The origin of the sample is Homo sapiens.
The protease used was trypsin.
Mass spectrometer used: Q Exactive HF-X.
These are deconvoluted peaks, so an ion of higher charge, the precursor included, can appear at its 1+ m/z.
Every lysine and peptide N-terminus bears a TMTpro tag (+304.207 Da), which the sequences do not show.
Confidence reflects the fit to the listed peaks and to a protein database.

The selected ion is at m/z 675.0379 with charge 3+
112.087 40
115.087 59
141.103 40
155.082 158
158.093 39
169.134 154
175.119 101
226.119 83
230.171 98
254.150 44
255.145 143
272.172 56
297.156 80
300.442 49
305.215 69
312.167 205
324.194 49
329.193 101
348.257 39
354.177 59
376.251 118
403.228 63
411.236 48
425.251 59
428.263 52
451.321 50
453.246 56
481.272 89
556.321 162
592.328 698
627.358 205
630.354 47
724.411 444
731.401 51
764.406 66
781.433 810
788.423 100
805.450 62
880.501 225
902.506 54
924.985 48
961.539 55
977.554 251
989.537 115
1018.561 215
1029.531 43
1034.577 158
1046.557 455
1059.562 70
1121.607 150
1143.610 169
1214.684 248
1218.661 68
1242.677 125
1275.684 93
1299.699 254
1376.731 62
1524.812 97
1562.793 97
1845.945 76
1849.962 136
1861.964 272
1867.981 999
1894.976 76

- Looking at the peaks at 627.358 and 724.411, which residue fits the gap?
  The spacing comes out at 97.053. That corresponds to proline (P), residue mass 97.053.

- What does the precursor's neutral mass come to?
  The value is 2022.092 Da, the product of (m/z − 1.00728) and 3.

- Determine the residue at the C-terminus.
  Arginine (R)

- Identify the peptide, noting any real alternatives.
  RGETGPSGPVGPAGAVGPR
Match probability: 0.99
Alternative assignments: none in contention

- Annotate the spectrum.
  175.119 [y1 +R], 272.172 [y2 +P], 329.193 [y3 +G], 428.263 [y4 +V], 556.321 [y6 +GA], 627.358 [y7 +A], 724.411 [y8 +P], 781.433 [y9 +G], 880.501 [y10 +V], 977.554 [y11 +P], 1034.577 [y12 +G], 1121.607 [y13 +S], 1218.661 [y14 +P], 1275.684 [y15 +G], 1376.731 [y16 +T], 1562.793 [y18 +GE], 324.194 [b3(2+) +RGE], 805.450 [b5 +TG], 403.228 [b5(2+)], 902.506 [b6 +P], 989.537 [b7 +S], 1046.557 [b8 +G], 1143.610 [b9 +P], 1242.677 [b10 +V], 1299.699 [b11 +G], 1524.812 [b14 +PAG], 158.093 [y1-NH3], 255.145 [y2-NH3], 312.167 [y3-NH3], 411.236 [y4-NH3], 764.406 [y9-NH3], 630.354 [b3-NH3], 731.401 [b4-NH3], 788.423 [b5-NH3], 1029.531 [b8-NH3], 961.539 [a7], 1018.561 [a8], 1214.684 [a10], 155.082 [internal GP], 226.119 [internal GPA], 254.150 [internal GPV], 297.156 [internal PAGA], 453.246 [internal PAGAVG], 112.087 [R-NH3 immonium], 305.215 [intact tag]

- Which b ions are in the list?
  b3, b5, b6, b7, b8, b9, b10, b11 and b14.

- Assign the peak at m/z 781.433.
  m/z 781.433: y9, the last 9 residues (GPAGAVGPR), charge 1+.

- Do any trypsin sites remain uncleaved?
  The number of missed sites is 1: after R1.

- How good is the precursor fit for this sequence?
  That is an error of -0.6 ppm, since the calculated m/z is 675.0383.